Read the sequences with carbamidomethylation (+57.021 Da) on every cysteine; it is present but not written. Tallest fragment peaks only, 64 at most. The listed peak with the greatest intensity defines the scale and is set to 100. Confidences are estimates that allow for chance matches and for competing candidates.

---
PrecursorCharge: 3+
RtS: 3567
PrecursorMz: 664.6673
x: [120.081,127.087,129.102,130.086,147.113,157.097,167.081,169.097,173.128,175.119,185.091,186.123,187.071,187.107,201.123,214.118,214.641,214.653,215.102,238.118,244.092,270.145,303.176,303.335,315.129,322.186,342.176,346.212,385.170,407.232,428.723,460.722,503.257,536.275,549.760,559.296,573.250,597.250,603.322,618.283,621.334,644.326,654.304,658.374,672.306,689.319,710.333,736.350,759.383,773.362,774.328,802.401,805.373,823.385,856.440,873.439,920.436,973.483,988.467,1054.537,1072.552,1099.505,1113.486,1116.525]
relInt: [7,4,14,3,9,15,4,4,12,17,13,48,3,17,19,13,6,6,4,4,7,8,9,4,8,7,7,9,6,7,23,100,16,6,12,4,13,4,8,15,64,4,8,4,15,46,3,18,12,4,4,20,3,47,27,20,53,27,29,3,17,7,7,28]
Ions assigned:
460.722,y8(2+)
920.436,y8
823.385,y7
973.483,b9
856.440,y8-CH4SO
428.723,y8-CH4SO(2+)
201.123,b2
736.350,y6
1072.552,b10
129.102,y1-H2O
173.128,a2
759.383,y7-CH4SO
147.113,y1
270.145,b3-H2O
407.232,y3
385.170,int(PSAE)
536.275,y4
658.374,b6
130.086,y1-NH3
805.373,y7-H2O
1054.537,b10-H2O
Rank 1: LSSIKEEEGVPSAEEM[+15.9949]IK - 99%
Modified residues: oxidation on M16; Molecular formula: C84H142N20O33S; Monoisotopic mass: 1990.9769 Da; Share of listed intensity explained: 44%; Neutral mass: 1990.980 Da; Order not shown by the fragments: L1-S2, S3-E6, E7-G9, A13-E14, M16-I17
Probably co-isolated: NVQDAIADAEQR, 2+, precursor 665.32. Ions: y1 175.119, b2 214.118, y2 303.176, b3 342.176, y4 503.257, y5 618.283, y6 689.319, y7 802.401, y8 873.439, y9 988.467, y10 1116.525

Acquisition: The digestion used trypsin. The instrument in this experiment was Q Exactive HF.